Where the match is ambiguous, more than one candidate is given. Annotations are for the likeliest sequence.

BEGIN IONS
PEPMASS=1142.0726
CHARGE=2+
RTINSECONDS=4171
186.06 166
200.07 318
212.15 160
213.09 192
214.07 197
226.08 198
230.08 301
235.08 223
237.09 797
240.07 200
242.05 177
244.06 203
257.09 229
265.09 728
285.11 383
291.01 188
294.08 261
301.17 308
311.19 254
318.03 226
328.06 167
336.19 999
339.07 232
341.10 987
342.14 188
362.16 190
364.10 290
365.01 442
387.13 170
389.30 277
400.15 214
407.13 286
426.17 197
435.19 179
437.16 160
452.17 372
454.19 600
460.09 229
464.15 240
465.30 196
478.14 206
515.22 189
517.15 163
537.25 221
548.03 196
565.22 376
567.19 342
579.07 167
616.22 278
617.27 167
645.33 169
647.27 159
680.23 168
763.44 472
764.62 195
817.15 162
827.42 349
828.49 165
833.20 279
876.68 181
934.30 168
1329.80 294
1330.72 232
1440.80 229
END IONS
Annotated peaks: [(294.08, "y2"), (365.01, "y3"), (464.15, "y4"), (579.07, "y5"), (680.23, "y6"), (827.42, "y7"), (265.09, "b2"), (336.19, "b3"), (407.13, "b4"), (478.14, "b5"), (318.03, "b3-18"), (389.30, "b4-18"), (460.09, "b5-18"), (645.33, "b7-18"), (237.09, "a2"), (828.49, "y7 M+1")]
ID: TYAAAQGVQPDQIIFTDVAM[Oxidation]K
Certainty: 0.99
Elemental formula: C101H159N25O33S; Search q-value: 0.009; Order not fixed by the main ion series: T1-Y2, Q6-I14, M20-K21

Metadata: Species sampled: Arabidopsis thaliana. Proteins were cut into peptides with trypsin. Instrument = Orbitrap Fusion; fragmentation = HCD. MS2 resolution: low (0.5 m/z tolerance).